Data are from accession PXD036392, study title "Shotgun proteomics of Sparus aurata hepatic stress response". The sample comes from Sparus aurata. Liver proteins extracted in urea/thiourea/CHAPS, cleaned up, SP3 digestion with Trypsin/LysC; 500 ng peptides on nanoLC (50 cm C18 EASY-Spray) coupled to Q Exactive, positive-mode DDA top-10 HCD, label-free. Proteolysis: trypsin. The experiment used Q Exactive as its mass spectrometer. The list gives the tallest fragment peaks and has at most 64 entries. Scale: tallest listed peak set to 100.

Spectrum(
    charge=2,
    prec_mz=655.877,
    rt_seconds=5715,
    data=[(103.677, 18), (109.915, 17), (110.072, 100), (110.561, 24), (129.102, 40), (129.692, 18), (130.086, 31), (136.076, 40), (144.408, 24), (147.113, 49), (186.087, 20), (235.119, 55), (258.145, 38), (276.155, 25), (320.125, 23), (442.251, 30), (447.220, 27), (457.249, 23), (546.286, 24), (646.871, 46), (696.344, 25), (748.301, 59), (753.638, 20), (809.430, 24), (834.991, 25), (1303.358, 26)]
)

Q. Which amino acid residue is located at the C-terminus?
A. It is lysine (K).

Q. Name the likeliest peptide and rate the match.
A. HPSLNFILLEK - 99%

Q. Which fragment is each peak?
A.
immonium H 110.072
b(2) 235.119
y(1) 147.113
precursor-H2O++ 646.871
y(1)-H2O 129.102
y(2)-H2O 258.145
y(1)-NH3 130.086
y(2) 276.155
b(6) 696.344
b(7) 809.430

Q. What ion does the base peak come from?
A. That peak, m/z 110.072, is immonium H: the immonium ion of histidine.

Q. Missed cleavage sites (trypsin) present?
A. No, none.